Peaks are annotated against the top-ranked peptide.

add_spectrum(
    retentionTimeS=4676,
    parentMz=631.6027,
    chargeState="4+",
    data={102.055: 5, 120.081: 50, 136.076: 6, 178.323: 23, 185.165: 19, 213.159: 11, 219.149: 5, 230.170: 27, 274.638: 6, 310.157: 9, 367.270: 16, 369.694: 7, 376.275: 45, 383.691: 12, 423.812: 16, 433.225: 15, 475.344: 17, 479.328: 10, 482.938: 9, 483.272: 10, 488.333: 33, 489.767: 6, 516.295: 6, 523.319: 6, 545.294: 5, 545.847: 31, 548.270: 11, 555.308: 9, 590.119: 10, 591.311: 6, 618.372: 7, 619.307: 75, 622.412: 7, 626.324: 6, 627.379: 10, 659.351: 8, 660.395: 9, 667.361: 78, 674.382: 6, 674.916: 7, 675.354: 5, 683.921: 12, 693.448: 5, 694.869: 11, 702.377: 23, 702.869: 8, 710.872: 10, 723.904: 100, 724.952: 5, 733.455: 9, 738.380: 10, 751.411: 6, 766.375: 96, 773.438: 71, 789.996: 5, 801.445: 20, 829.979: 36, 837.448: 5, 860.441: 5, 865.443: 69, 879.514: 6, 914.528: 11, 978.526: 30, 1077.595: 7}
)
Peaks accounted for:
- E immonium, 102.055
- F immonium, 120.081
- Y immonium, 136.076
- int VL-CO, 185.165
- int VL, 213.159
- whole tag, 230.170
- y(2)^2+, 367.270
- y(1), 376.275
- y(3)^2+, 423.812
- y(4)-H2O^2+, 479.328
- y(7)^3+, 482.938
- y(7)^3+ isotope, 483.272
- y(4)^2+, 488.333
- y(5)^2+, 545.847
- b(4), 548.270
- b(5)-CH4SO, 555.308
- a(5), 591.311
- b(5), 619.307
- y(6)^2+, 667.361
- b(6)-CH4SO, 702.377
- y(7)^2+, 723.904
- a(6), 738.380
- b(6), 766.375
- y(8)^2+, 773.438
- b(7)-CH4SO, 801.445
- y(9)^2+, 829.979
- a(7), 837.448
- b(7), 865.443
- y(10)^2+, 879.514
- b(8)-CH4SO, 914.528
- b(8), 978.526
- b(9), 1077.595
Possible sequences:
- (tmt)-GM(ox)GGAFVLVLY(ph)DEIK(tmt)K(tmt): very strong
Modifications: a TMT 6/10/11-plex tag on the N-terminus, oxidation on M2, phosphorylation on Y11, a TMT 6/10/11-plex tag on K15 and a TMT 6/10/11-plex tag on K16; Theoretical neutral mass: 2522.3828 Da; Matched intensity: 78%; Backbone bonds with an ion: 12 of 15; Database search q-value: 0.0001; Precursor neutral mass: 2522.382 Da; Residues whose order the peaks leave open: G1-G4

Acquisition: Sample source (organism): Mus musculus. The sample: strain: C57BL/6J; material: quadriceps muscle; extract: TiO2 phosphopeptide enrichment (acetyl-lysine flow-through); sex: male; mixed groups: young, aged, aged + Corylin, pooled reference. Protease: trypsin. Instrument of acquisition: Orbitrap Fusion Lumos.